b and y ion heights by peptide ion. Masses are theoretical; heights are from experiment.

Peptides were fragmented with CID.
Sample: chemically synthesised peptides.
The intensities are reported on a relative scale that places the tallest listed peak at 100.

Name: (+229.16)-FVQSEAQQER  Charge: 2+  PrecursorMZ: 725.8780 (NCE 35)
304.162 / 4 [y2]
377.239 / 75 [b1]
380.683 / 3 [y6++]
432.220 / 8 [y3]
476.307 / 59 [b2]
560.279 / 10 [y4]
604.366 / 61 [b3]
631.316 / 100 [y5]
691.398 / 25 [b4]
760.358 / 15 [y6]
820.440 / 99 [b5]
847.390 / 57 [y7]
891.477 / 37 [b6]
975.449 / 63 [y8]
1019.536 / 46 [b7]
1074.517 / 92 [y9]
1147.594 / 22 [b8]
1276.637 / 58 [b9]

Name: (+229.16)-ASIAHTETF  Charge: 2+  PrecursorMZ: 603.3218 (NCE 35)
267.134 / 7 [y2]
355.213 / 22 [b5++]
388.239 / 2 [b2]
405.737 / 36 [b6++]
470.258 / 99 [b7++]
497.224 / 9 [y4]
501.323 / 8 [b3]
520.782 / 100 [b8++]
572.361 / 37 [b4]
634.283 / 8 [y5]
705.320 / 3 [y6]
709.419 / 33 [b5]
810.467 / 11 [b6]
939.510 / 3 [b7]

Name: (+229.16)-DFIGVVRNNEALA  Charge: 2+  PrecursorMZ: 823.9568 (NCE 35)
345.197 / 19 [b1]
492.266 / 15 [b2]
493.275 / 2 [y9++]
508.808 / 5 [b7++]
517.262 / 3 [y5]
565.830 / 6 [b8++]
605.350 / 18 [b3]
622.851 / 14 [b9++]
662.371 / 11 [b4]
687.372 / 44 [b10++]
722.891 / 85 [b11++]
761.440 / 19 [b5]
779.433 / 100 [b12++]
787.406 / 10 [y7]
860.508 / 13 [b6]
886.474 / 9 [y8]
985.543 / 4 [y9]
1016.609 / 2 [b7]
1042.564 / 30 [y10]
1155.648 / 13 [y11]
1302.716 / 25 [y12]
1373.737 / 1 [b10]
1444.775 / 2 [b11]

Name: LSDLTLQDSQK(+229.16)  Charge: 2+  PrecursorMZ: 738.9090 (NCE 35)
316.150 / 5 [b3]
376.276 / 34 [y1]
417.730 / 3 [y5++]
429.234 / 4 [b4]
474.272 / 2 [y6++]
504.334 / 12 [y2]
524.795 / 2 [y7++]
530.282 / 11 [b5]
581.337 / 6 [y8++]
591.366 / 19 [y3]
638.851 / 6 [y9++]
643.366 / 18 [b6]
682.367 / 3 [y10++]
706.393 / 100 [y4]
771.425 / 10 [b7]
834.452 / 44 [y5]
886.452 / 12 [b8]
947.536 / 27 [y6]
973.484 / 6 [b9]
1048.584 / 20 [y7]
1101.542 / 17 [b10]
1161.668 / 3 [y8]

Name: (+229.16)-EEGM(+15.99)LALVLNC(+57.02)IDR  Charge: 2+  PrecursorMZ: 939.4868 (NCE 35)
359.213 / 44 [b1]
403.230 / 6 [y3]
488.255 / 100 [b2]
545.277 / 38 [b3]
563.261 / 25 [y4]
677.304 / 62 [y5]
790.388 / 94 [y6]
805.396 / 31 [b5]
876.433 / 50 [b6]
889.456 / 81 [y7]
989.518 / 69 [b7]
1002.540 / 88 [y8]
1073.577 / 100 [y9]
1088.586 / 75 [b8]
1186.661 / 69 [y10]
1201.670 / 31 [b9]
1315.713 / 19 [b10]
1333.697 / 6 [y11]
1390.718 / 38 [y12]
1519.761 / 25 [y13]
1703.855 / 75 [b13]

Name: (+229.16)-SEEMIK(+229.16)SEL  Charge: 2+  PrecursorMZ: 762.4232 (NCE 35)
317.202 / 5 [b1]
446.245 / 13 [b2]
575.287 / 25 [b3]
588.839 / 31 [b6++]
632.355 / 24 [b7++]
696.876 / 100 [b8++]
705.434 / 72 [y4]
706.328 / 47 [b4]
818.518 / 13 [y5]
819.412 / 18 [b5]
949.559 / 19 [y6]
1078.602 / 16 [y7]
1207.644 / 7 [y8]

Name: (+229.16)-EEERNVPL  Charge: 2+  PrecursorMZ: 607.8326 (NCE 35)
229.155 / 35 [y2]
328.223 / 2 [y3]
359.213 / 18 [b1]
387.203 / 30 [b4++]
444.225 / 100 [b5++]
488.255 / 52 [b2]
493.759 / 66 [b6++]
542.285 / 22 [b7++]
598.367 / 39 [y5]
617.298 / 25 [b3]
727.410 / 50 [y6]
773.399 / 5 [b4]
856.452 / 16 [y7]
887.442 / 6 [b5]
986.510 / 23 [b6]

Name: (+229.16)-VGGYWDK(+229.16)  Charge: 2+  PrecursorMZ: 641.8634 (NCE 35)
329.239 / 13 [b1]
376.276 / 68 [y1]
386.260 / 6 [b2]
443.282 / 7 [b3]
491.303 / 9 [y2]
606.345 / 14 [b4]
677.382 / 14 [y3]
792.424 / 9 [b5]
840.445 / 7 [y4]
897.467 / 9 [y5]
907.451 / 100 [b6]
954.488 / 50 [y6]

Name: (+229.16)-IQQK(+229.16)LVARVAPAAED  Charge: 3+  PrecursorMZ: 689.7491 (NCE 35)
343.254 / 10 [b1]
471.313 / 3 [b2]
478.818 / 14 [b4++]
502.214 / 21 [y5]
535.360 / 28 [b5++]
573.251 / 7 [y6]
584.895 / 21 [b6++]
599.371 / 3 [b3]
620.413 / 14 [b7++]
698.464 / 17 [b8++]
734.938 / 7 [y12++]
747.998 / 17 [b9++]
783.516 / 86 [b10++]
798.967 / 10 [y13++]
832.043 / 7 [b11++]
862.996 / 34 [y14++]
867.561 / 76 [b12++]
899.458 / 17 [y9]
903.080 / 93 [b13++]
956.629 / 100 [b4]
967.601 / 17 [b14++]
998.527 / 7 [y10]
1111.611 / 7 [y11]